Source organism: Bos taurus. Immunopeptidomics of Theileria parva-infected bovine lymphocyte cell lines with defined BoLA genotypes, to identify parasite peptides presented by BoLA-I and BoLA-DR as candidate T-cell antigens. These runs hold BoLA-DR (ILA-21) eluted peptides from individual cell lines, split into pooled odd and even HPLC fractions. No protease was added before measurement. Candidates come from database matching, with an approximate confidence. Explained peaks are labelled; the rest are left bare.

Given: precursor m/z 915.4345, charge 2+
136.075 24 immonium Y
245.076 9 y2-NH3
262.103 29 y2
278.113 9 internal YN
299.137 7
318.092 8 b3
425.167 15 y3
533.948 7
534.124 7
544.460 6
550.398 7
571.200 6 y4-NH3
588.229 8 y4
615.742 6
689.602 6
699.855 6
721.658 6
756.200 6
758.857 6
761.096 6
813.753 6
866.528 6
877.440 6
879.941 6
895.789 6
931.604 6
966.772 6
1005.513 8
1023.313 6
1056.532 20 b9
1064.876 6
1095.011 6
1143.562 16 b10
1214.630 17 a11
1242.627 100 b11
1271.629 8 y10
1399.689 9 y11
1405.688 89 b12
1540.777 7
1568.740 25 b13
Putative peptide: DSDLQLDRISVYYNE (confidence 0.99)
Modified residues: none
Chemical formula: C79H120N20O30
Monoisotopic mass: 1828.8479 Da
Precursor error: +3.6 ppm
Share of listed intensity explained: 72%
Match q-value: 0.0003